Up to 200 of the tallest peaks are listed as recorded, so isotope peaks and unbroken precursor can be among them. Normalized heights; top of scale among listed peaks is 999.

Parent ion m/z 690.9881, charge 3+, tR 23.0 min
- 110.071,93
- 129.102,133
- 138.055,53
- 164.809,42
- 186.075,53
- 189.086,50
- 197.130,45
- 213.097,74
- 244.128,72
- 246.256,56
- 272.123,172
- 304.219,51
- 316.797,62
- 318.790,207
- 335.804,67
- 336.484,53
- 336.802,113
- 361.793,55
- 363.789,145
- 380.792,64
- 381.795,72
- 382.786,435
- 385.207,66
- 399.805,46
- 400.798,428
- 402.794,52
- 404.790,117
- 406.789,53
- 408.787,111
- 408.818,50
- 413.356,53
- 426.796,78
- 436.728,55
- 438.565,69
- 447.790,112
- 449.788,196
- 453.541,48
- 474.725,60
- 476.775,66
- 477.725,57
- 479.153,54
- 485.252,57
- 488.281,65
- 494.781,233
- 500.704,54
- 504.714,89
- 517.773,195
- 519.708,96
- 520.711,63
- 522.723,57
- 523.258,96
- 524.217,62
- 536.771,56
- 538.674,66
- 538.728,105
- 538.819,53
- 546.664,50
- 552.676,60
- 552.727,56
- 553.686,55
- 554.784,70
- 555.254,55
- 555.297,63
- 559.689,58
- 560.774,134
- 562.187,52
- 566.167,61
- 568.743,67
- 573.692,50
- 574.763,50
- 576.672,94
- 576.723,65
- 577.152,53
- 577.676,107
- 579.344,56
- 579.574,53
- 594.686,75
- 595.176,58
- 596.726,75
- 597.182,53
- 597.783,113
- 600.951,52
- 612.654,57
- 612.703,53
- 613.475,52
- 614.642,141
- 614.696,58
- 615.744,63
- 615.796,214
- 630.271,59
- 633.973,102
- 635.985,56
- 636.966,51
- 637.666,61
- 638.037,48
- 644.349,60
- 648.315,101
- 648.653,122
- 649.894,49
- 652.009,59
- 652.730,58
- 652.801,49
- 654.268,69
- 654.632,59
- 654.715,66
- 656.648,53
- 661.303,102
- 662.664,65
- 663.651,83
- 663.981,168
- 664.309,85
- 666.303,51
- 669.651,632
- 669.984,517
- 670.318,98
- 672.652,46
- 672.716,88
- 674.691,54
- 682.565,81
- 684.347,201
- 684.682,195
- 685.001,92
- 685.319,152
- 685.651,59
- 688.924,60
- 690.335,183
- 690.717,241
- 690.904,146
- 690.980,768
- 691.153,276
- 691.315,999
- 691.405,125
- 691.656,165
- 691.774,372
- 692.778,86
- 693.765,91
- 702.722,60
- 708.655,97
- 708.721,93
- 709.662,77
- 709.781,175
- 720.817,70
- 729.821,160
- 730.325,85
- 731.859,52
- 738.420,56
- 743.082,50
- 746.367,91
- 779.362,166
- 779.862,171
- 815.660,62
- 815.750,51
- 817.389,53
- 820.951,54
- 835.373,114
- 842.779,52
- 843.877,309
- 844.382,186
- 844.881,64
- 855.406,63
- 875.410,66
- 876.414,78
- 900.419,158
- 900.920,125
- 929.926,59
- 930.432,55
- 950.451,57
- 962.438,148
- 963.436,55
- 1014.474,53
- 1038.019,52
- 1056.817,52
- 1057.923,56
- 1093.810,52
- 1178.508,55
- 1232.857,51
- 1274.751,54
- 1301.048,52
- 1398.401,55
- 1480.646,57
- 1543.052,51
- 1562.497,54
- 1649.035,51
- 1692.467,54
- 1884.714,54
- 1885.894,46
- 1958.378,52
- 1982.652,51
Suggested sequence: GDVIEVHGKHEERQDEHG, probability 90%
Calculated monoisotopic mass: 2069.9515 Da | Precursor error: -4.4 ppm | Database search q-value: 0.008 | Source protein: Alpha-crystallin B chain (CRYAB, P02511) | Protein positions: 95-112 | Species: Homo sapiens | Observed mass: 2069.942 Da | Order not shown by the fragments: G1-V3, G8-K9, E11-E16, H17-G18
Identified fragments: 110.071 imm(H), 213.097 y2, 244.128 a3, 272.123 b3, 385.207 b4, 536.771 b10++, 568.743 y9++, 661.303 y11++, 685.319 parent-NH3+++, 685.651 parent-NH3+++ M+1, 720.817 y12-H2O++, 729.821 y12++, 730.325 y12++ M+1, 779.362 y13++, 779.862 y13++ M+1, 835.373 y14-NH3++, 843.877 y14++, 844.382 y14++ M+1, 844.881 y14++ M+2, 900.419 y15++, 900.920 y15++ M+1, 929.926 b16++, 930.432 b16++ M+1

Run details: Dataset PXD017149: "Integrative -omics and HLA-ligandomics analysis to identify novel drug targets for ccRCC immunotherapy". Origin (species): Homo sapiens. Recorded for this sample: material: tumor tissue; clinical group: clear cell renal cell carcinoma; extract: HLA class II peptides (Tü39 and L243 immunoprecipitation). These peptides were analyzed without prior protease digestion. Run on LTQ Orbitrap, fragmented with HCD.